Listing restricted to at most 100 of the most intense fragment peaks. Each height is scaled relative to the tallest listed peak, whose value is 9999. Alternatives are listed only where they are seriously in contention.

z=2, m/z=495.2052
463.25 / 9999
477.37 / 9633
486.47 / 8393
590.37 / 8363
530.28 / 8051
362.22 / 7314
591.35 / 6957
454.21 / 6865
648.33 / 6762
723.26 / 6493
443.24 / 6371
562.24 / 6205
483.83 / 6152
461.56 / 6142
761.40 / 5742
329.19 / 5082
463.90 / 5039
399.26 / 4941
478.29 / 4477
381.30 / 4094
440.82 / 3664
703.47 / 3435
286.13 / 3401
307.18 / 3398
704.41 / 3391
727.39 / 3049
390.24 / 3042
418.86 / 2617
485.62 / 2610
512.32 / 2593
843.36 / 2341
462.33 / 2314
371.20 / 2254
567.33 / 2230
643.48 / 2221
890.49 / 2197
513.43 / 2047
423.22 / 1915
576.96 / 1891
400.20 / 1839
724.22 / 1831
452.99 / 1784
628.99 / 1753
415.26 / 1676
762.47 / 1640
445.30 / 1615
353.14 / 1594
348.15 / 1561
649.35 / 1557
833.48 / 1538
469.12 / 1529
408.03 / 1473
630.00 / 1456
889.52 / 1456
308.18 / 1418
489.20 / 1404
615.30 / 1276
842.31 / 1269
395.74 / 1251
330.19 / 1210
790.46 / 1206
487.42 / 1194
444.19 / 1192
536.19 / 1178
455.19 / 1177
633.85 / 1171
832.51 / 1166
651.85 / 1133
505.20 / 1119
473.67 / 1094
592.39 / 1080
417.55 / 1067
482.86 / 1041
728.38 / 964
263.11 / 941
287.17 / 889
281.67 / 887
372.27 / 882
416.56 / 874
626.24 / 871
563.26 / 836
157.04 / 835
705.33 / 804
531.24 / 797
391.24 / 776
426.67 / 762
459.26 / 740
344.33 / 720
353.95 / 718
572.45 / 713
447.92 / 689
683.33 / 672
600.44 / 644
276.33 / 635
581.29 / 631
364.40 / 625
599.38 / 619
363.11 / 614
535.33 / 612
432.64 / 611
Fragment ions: 263.11 = b2 | 307.18 = y2 | 364.40 = y5^2 | 423.22 = b3 | 454.21 = y3 | 455.19 = y3+i | 486.47 = precursor-18^2 | 536.19 = b4 | 567.33 = y4 | 683.33 = b5 | 727.39 = y5 | 728.38 = y5+i | 842.31 = y6 | 843.36 = b6
Sequences that fit:
1) M[+15.9949]DC[+57.0215]LFC[+57.0215]K (prob. 90%)
Formula: C40H64N10O13S3
Share of listed intensity explained: 14%
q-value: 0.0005

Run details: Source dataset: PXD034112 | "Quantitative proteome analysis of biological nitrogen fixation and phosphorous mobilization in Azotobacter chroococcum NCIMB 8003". Sample conditions: organism: Azotobacter chroococcum; strain: NCIMB 8003; material: cells. Cleaved with trypsin. The measurements used Orbitrap Fusion as the mass spectrometer and CID for fragmentation. Fragment tolerance: 0.5 m/z.